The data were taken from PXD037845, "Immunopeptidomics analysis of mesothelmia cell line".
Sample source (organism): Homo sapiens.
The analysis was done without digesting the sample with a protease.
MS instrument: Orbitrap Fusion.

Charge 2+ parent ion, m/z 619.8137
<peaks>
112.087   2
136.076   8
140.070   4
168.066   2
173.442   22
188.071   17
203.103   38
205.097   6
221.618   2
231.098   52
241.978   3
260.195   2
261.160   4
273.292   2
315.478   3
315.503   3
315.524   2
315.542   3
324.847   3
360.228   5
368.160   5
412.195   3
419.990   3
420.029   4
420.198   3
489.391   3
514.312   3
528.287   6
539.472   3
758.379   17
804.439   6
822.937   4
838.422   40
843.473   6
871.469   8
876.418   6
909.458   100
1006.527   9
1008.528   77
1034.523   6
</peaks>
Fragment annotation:
205.10 y1 +W
368.16 y2 +Y
838.42 y6
909.46 y7 +A
1008.53 y8 +V
231.10 b2 +TE
758.38 b7
871.47 b8 +I
1034.52 b9 +Y
203.10 a2
843.47 a8
1006.53 a9
112.09 immonium R-NH3
136.08 immonium Y
Ranked matches:
* TEVASNRIYW (prob. 99%)
Mods: none | Matched intensity: 75% | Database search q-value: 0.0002 | From protein: Low-density lipoprotein receptor (LDLR, P01130) | Organism: Homo sapiens | Residues the ladder does not order: T1-E2, S5-R7